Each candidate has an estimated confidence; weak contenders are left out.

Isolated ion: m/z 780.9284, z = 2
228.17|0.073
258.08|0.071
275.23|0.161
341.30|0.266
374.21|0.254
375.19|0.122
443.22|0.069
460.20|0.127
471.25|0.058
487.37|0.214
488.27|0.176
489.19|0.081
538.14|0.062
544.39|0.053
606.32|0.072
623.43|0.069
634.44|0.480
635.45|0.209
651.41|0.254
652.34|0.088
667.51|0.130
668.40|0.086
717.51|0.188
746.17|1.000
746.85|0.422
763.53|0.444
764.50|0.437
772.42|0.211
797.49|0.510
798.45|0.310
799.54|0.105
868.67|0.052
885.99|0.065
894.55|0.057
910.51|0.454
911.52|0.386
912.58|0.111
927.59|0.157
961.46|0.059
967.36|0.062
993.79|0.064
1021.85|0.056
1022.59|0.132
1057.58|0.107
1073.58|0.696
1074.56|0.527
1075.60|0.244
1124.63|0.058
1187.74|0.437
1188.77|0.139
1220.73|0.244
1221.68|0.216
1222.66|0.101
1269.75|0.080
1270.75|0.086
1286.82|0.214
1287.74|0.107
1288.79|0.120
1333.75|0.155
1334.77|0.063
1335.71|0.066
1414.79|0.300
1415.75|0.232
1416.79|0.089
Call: INLFYLYM(ox)LVQK
Confidence in the match: 0.99
Close rivals: none found
Modified residues: oxidation on M8; Chemical formula: C76H117N15O18S; Precursor mass error: +0.0 ppm; Matched intensity: 53%; Bond coverage: 10 of 11; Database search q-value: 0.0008; From protein: SWI/SNF chromatin-remodeling complex subunit SWI1 (SWI1, P09547); Location: 438-449; Neutral mass: 1559.842 Da
Ion assignments:
228.17	b2
258.08	y2-NH3
275.23	y2
341.30	b3
374.21	y3
471.25	b4-NH3
487.37	y4
623.43	a5
634.44	y5
635.45	y5 13C
651.41	b5
652.34	b5 13C
667.51	y10²⁺
797.49	y6
798.45	y6 13C
910.51	y7
927.59	b7
1057.58	b8-NH3
1073.58	y8
1187.74	b9
1188.77	b9 13C
1220.73	y9
1221.68	y9 13C
1269.75	b10-NH3
1286.82	b10
1287.74	b10 13C
1333.75	y10
1334.77	y10 13C
1414.79	b11
1415.75	b11 13C

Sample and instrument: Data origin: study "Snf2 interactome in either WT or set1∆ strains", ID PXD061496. Material from Saccharomyces cerevisiae was analysed. Experimental condition: material: Snf2-GFP affinity purification; extract: GFP nanobody pull-down, in-gel trypsin digest. The proteins underwent trypsin digestion. Spectra were acquired on Orbitrap Fusion. The fragment scans are low resolution (about ±0.5 m/z).